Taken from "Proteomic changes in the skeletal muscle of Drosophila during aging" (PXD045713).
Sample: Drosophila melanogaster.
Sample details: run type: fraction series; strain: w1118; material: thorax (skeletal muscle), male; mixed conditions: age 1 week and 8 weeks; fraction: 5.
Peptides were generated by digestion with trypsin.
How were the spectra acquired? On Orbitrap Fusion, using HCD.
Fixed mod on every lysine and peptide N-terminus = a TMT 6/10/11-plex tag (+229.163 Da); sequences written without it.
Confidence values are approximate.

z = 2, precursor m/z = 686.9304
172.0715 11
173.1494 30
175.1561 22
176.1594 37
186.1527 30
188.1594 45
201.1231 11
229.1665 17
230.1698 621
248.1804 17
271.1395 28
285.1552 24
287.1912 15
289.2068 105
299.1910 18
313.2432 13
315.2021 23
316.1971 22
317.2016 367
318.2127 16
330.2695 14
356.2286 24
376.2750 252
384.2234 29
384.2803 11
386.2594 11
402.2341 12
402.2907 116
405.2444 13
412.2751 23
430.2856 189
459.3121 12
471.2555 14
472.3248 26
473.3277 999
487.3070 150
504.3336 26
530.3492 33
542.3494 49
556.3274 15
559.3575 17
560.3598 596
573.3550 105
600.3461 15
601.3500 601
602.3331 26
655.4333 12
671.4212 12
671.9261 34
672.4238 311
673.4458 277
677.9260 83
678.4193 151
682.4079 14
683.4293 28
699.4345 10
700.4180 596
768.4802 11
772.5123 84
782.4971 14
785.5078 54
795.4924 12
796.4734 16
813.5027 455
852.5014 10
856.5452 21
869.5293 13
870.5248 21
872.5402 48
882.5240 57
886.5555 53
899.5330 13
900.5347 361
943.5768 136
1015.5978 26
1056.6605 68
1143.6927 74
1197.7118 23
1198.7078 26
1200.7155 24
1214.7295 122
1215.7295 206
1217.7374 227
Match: SLGNVISPK [secure]
Modifications: only the fixed ones | Elemental formula: C56[13C]8H111N13[15N]2O17 | Explained intensity: 83% | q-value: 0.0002 | Order not fixed by the main ion series: none
Fragment matches: 473.3277 = y2; 230.1698 = cleaved tag; 601.3500 = b4; 700.4180 = b5; 560.3598 = y3; 813.5027 = b6; 317.2016 = b1; 900.5347 = b7; 672.4238 = a5; 673.4458 = y4; 376.2750 = y1; 430.2856 = b2; 678.4193 = precursor-NH3^2; 487.3070 = b3; 943.5768 = y7; 402.2907 = a2; 573.3550 = a4; 289.2068 = a1; 772.5123 = y5; 677.9260 = precursor-H2O^2; 1056.6605 = y8; 882.5240 = b7-H2O; 785.5078 = a6; 886.5555 = y6; 542.3494 = y3-H2O; 872.5402 = a7; 384.2234 = internal LGNV; 271.1395 = internal GNV; 285.1552 = internal LGN; 412.2751 = b2-H2O; 796.4734 = b6-NH3; 682.4079 = b5-H2O; 869.5293 = y6-NH3; 795.4924 = b6-H2O; 655.4333 = y4-H2O; 459.3121 = a3; 172.0715 = internal GN; 201.1231 = internal IS